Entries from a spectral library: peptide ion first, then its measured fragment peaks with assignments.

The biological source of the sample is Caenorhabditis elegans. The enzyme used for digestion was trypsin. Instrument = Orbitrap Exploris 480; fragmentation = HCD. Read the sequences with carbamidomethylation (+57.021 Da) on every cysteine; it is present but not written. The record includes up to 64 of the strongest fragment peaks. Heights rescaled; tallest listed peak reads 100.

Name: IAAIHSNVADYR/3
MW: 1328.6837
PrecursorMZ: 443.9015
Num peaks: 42
120.080 5
121.909 2
129.101 9
136.075 5 immonium Y
143.118 4
147.111 5
157.133 13 a(2)
159.111 4
173.109 5
173.128 89
175.118 24 y(1)
177.101 6
183.114 2
183.150 2
184.941 2
185.127 5 b(2)
201.123 30
206.498 2
225.098 3
229.121 3
252.134 3
287.171 4
338.181 18 y(2)
345.224 8
382.219 4
400.227 9
426.243 11
427.226 16
434.257 5
460.249 14
472.219 3 y(8)-H2O++
481.226 7 y(8)++
481.721 4
501.873 2
573.285 4 y(10)++
575.275 32
608.799 4 y(11)++
644.377 3
688.360 100
703.373 4
787.408 3
824.381 8 y(7)
Conf.: very strong, 99%

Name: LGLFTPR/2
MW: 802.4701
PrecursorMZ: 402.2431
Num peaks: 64
120.080 99 immonium F
129.102 6
136.075 11
141.102 6
143.117 10 a(2)
147.112 4
157.108 3 y(1)-H2O
157.133 7
159.091 6
169.097 9
171.112 24 b(2)
175.118 21 y(1)
185.128 3
185.164 6
191.118 6
215.138 3
223.155 5
233.164 9
235.144 3
237.133 3
241.644 11
246.155 4
251.150 7
255.144 14 y(2)-NH3
272.170 14 y(2)
282.180 4
284.198 5 b(3)
285.167 3
298.096 5
308.181 3 y(5)-H2O++
317.190 3 y(5)++
329.194 4
345.224 8
373.217 23 y(3)
375.249 4
390.248 3
414.210 5
438.772 4
476.258 4
482.279 21
502.276 9 y(4)-H2O
503.269 3
512.225 3
520.285 70 y(4)
529.235 14
532.326 3
583.261 6
589.252 2
595.364 6
618.283 3
619.352 4
628.299 4
633.368 28 y(5)
640.350 4
646.370 5
672.380 4 y(6)-H2O
680.317 3
689.321 4
690.390 100 y(6)
706.367 6
708.450 5
751.362 3
769.398 6
779.482 3
Conf.: very strong, 99%

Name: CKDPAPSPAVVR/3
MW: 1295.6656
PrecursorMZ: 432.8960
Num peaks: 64
120.080 100
129.101 24
130.086 5
133.042 3 a(1)
136.075 7
141.101 4
143.117 3
147.112 11
157.096 9
167.081 4
169.096 6
175.118 12 y(1)
185.090 16
191.117 41
200.101 3
201.122 3
207.111 6
216.133 3
217.081 3
219.112 21
234.143 21
237.110 3
244.164 6
251.108 5 b(4)++
260.196 3
268.164 4 internal-PAV
271.122 3 b(2)-H2O
271.175 38 y(5)++
272.629 11
284.125 3 internal-DPA
289.131 7 b(2)
315.166 10
321.154 5
347.168 3
349.170 8
363.216 9 y(7)++
373.254 12 y(3)
386.147 4 b(3)-H2O
396.183 3
397.170 4
404.155 22 b(3)
421.691 3
426.890 4 p-H2O+++
430.172 5
440.212 4
444.291 17 y(4)
501.202 12
502.213 4
519.276 30
541.343 73 y(5)
554.234 3 b(5)-H2O
555.221 4 b(5)-NH3
572.247 32 b(5)
588.245 4
628.373 21 y(6)
629.336 7
630.307 29
638.356 11
647.328 17
683.338 6
707.411 11 y(7)-H2O
718.372 26
725.426 30 y(7)
842.395 30
Conf.: very strong, 99%